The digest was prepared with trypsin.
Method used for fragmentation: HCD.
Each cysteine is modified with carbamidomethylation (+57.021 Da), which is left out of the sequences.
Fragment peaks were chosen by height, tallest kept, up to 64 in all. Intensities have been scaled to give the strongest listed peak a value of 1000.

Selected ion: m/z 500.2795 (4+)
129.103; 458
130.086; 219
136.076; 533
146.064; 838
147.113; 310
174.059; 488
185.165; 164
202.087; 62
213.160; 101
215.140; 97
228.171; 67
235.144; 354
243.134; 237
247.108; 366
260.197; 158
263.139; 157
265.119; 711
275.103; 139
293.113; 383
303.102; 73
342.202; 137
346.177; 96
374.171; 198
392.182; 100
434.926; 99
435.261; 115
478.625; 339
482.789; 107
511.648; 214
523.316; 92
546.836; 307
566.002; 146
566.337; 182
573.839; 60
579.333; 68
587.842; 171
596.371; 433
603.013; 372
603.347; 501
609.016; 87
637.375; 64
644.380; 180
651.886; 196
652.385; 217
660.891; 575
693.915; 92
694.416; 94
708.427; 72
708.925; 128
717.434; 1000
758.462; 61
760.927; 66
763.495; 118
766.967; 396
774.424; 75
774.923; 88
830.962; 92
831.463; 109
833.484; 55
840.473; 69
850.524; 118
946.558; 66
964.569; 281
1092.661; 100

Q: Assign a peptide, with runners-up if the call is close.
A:
- [Acetyl]-MEYVLEVKNSPRHLLK - very high

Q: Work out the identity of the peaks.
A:
| m/z | ion |
|---|---|
| 129.103 | y1-H2O+ |
| 130.086 | y1-NH3+ |
| 136.076 | imm Y |
| 146.064 | a1+ |
| 147.113 | y1+ |
| 174.059 | b1+ |
| 185.165 | int. VL-CO |
| 213.160 | int. VL |
| 215.140 | int. LE-CO |
| 228.171 | int. VK |
| 235.144 | int. YV-CO |
| 243.134 | int. LE |
| 260.197 | y2+ |
| 263.139 | int. YV |
| 265.119 | int. EY-CO |
| 275.103 | a2+ |
| 293.113 | int. EY |
| 303.102 | b2+ |
| 342.202 | int. VLE |
| 374.171 | int. EYV-H2O |
| 392.182 | int. EYV |
| 478.625 | y12+++ |
| 482.789 | y8++ |
| 511.648 | y13+++ |
| 546.836 | y9++ |
| 566.002 | y14+++ |
| 566.337 | y14+++ 13C |
| 596.371 | y10++ |
| 609.016 | y15+++ |
| 651.886 | y11-H2O++ |
| 652.385 | y11-H2O++ 13C |
| 660.891 | y11++ |
| 708.427 | y12-H2O++ |
| 708.925 | y12-NH3++ |
| 717.434 | y12++ |
| 758.462 | y13-NH3++ |
| 763.495 | y6+ |
| 766.967 | y13++ |
| 850.524 | y7+ |
| 946.558 | y8-H2O+ |
| 964.569 | y8+ |
| 1092.661 | y9+ |

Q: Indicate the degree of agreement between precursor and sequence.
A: Calc. m/z 500.2765, error +6.0 ppm.

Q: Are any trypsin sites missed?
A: 2, after K8 and R12.

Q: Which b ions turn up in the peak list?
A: b1 and b2.

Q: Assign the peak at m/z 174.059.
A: m/z 174.059 is assigned as b1+, that is, the first residue (M), charge 1+.